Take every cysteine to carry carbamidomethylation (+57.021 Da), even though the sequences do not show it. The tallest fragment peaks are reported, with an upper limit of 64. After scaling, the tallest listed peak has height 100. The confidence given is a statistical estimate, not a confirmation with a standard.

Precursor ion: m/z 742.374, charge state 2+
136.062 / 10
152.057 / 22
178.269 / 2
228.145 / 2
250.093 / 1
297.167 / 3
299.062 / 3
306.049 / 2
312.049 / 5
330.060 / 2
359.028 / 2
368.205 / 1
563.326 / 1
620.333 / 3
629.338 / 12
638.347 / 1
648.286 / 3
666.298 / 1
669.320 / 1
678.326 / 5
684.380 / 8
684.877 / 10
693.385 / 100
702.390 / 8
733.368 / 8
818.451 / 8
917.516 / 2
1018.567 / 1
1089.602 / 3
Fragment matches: [(563.326, "y4"), (818.451, "y7 +PSA"), (917.516, "y8 +V"), (1018.567, "y9 +T"), (1089.602, "y10 +A"), (228.145, "b2 +RA"), (666.298, "b6"), (669.320, "b12^2"), (297.167, "b3-H3PO4"), (368.205, "b4-H3PO4"), (648.286, "b6-H2O"), (620.333, "b12-H3PO4^2"), (693.385, "p-H3PO4^2"), (733.368, "p-H2O^2")]
Candidate: RAS[+79.9663]ATVPSAPYRK (0.99)
Mods: phosphorylation on S3; Theoretical neutral mass: 1482.7344 Da; Matched intensity: 60%; Measured neutral mass: 1482.733 Da; Order not shown by the fragments: R1-A2, P7-A9, P10-R12

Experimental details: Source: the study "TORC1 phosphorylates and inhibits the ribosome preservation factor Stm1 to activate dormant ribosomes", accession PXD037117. Species in the dataset: Saccharomyces cerevisiae and Homo sapiens. Sample conditions: extract: phosphopeptides (Fe(III)-IMAC enrichment). Mass spectrometer used: Orbitrap Fusion Lumos.